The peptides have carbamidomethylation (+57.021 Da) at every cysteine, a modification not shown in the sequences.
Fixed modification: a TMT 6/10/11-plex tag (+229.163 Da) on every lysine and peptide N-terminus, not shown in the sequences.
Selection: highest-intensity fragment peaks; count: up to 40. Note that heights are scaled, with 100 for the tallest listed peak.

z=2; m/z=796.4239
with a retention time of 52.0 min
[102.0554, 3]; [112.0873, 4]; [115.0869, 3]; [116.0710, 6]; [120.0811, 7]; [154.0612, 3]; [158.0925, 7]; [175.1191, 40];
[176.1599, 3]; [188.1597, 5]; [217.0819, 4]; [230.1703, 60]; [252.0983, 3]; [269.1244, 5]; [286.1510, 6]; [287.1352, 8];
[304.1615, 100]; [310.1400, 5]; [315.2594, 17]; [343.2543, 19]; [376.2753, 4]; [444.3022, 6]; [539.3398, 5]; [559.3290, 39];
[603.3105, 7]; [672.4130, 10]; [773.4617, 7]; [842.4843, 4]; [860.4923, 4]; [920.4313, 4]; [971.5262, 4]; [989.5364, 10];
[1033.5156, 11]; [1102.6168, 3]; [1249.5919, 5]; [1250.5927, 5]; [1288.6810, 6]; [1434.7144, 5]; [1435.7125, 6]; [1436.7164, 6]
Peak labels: 304.1615 y2, 230.1703 cleaved tag, 175.1191 y1, 559.3290 b3, 343.2543 b1, 315.2594 a1, 1033.5156 y9, 672.4130 b4, 989.5364 b7, 287.1352 y2-NH3, 158.0925 y1-NH3, 773.4617 b5, 603.3105 y5, 286.1510 y2-H2O, 1288.6810 b10, 444.3022 b2, 1250.5927 y11 13C, 1249.5919 y11, 971.5262 b7-H2O, 112.0873 immonium R-NH3, 860.4923 b6, 842.4843 b6-H2O, 217.0819 TD internal, 920.4313 y8, 1102.6168 b8, 102.0554 immonium E
Sequence: ITDLTSELADER
Conf.: near certain
Other possibilities: none
Mods: only the fixed ones
Molecular formula: C64[13C]4H115N16[15N]O26
Intensity explained: 85%
Bond coverage: 10 of 11
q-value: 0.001
Taxon: Mus musculus
Neutral mass: 1590.833 Da
Residues whose order the peaks leave open: A9-D10

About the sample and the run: The sample was sourced from Mus musculus. The sample: strain: C57BL/6 background; material: tibialis anterior muscle; health: mixed: healthy and Duchenne muscular dystrophy models; multiplexed genotypes: wild type, mdx, mdx52 (3 mice each); fraction: IEF fraction 09. Enzyme used for proteolysis: trypsin. Which instrument and fragmentation? Q Exactive and HCD.